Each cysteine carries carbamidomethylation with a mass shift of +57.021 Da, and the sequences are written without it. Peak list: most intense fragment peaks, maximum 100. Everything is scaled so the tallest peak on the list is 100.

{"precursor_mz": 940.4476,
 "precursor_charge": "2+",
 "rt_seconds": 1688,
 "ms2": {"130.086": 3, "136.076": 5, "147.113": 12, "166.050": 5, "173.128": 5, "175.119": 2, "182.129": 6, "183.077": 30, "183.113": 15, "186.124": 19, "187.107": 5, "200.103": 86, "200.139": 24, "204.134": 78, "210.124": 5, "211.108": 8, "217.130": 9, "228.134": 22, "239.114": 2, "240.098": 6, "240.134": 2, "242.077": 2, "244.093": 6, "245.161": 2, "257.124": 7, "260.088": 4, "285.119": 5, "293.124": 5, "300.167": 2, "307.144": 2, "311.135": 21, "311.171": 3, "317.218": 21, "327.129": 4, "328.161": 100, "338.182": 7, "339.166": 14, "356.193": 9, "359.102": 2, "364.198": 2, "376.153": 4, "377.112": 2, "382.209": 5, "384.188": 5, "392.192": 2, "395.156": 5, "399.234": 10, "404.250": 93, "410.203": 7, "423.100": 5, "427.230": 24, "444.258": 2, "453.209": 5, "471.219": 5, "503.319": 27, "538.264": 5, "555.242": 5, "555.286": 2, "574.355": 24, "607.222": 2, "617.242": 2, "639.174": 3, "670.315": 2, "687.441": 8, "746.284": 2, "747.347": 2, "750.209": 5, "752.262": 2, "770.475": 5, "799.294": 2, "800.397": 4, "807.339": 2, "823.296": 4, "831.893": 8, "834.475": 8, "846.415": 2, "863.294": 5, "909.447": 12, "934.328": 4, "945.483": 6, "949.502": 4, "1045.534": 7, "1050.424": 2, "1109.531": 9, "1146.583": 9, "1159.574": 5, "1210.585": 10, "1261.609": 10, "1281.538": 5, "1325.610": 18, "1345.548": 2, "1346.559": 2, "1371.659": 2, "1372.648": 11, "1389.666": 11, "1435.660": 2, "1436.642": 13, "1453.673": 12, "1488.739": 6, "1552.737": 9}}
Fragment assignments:
130.086  y1-17
147.113  y1
183.077  b2-17
186.124  y2-18
187.107  y2-17
200.103  b2
200.139  internal QV-28
204.134  y2
228.134  internal QV
244.093  internal QD
257.124  internal QQ
300.167  a3
311.135  b3-17
317.218  y3
328.161  b3
356.193  internal QQV
359.102  internal DTC-18
376.153  internal DM(ox)L
377.112  internal DTC
399.234  a4
404.250  y4
410.203  b4-17
423.100  internal CDM(ox)
427.230  b4
471.219  internal QVQD
503.319  y5
538.264  b5-17
555.286  b5
574.355  y6
670.315  b6
687.441  y7
770.475  y8-64
831.893  y15-18^2
834.475  y8
949.502  y9
1045.534  y10-64
1109.531  y10
1146.583  y11-64
1210.585  y11
1261.609  y12-64
1325.610  y12
1389.666  y13-64
1435.660  y13-18
1436.642  y13-17
1453.673  y13
1488.739  y14-64
1552.737  y14
Interpretation: AQQVQDTCDM(ox)LAVSIGK
Conf.: 0.99
Next best: -
PTMs: oxidation on M10
Elemental formula: C76H130N22O29S2
Calculated mass: 1878.8815 Da
Bonds covered: 15 of 16
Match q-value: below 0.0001
From protein: Transaldolase (tal, B6ERE2)
Organism: Aliivibrio salmonicida
Measured neutral mass: 1878.881 Da

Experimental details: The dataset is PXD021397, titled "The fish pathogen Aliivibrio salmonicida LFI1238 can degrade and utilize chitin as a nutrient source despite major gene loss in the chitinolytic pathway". The sample was sourced from Aliivibrio salmonicida LFI1238. Sample conditions: strain: LFI1238; medium: minimal medium with 1% beta-chitin as sole carbon source; time: mid-exponential phase. For digestion, trypsin was used. The instrument in this experiment was Q Exactive; ions were fragmented by HCD.